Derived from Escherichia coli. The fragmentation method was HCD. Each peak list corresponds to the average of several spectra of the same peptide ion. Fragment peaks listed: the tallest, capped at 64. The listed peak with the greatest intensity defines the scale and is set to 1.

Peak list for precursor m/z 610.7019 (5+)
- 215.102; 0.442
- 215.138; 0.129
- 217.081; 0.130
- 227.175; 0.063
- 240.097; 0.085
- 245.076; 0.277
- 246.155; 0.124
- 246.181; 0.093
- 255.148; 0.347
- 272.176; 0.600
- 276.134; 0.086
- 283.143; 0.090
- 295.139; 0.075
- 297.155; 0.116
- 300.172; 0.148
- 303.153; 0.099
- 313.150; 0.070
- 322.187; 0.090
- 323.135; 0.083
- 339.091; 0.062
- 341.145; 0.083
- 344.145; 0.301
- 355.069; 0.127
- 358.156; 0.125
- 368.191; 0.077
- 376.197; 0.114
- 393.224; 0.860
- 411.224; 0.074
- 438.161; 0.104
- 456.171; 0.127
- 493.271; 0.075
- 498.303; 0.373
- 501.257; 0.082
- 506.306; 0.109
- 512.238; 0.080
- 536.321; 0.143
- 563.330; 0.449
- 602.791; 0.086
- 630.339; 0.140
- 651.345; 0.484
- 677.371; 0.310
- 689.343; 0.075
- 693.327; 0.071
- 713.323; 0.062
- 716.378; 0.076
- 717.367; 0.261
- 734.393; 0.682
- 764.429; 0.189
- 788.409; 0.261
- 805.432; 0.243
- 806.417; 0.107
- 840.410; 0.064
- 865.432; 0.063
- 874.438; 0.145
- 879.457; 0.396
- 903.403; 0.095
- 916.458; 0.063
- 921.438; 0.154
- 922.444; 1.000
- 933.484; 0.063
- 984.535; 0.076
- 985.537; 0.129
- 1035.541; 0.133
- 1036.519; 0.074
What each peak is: y2+ at 246.155; y3+ at 393.224; y4+ at 506.306; y5+ at 563.330; y6+ at 677.371; y7+ at 734.393; y8+ at 805.432; y9+ at 933.484; b2+ at 215.102; b3+ at 344.145; b16++ at 921.438; y3-NH3+ at 376.197; y7-NH3+ at 717.367; y8-NH3+ at 788.409; y9-NH3+ at 916.458; int. DEI at 358.156
Candidate peptides:
- VDEIATDVDKTPHAWYFQQAGNGIFAR	very likely
Calculated mass: 3048.4730 Da
From protein: Aspartate carbamoyltransferase catalytic subunit (pyrB, P0A786)
Position in protein: 271-297
Stretches of unproven order: V1-D2, I4-Y16, F17-Q18, A26-R27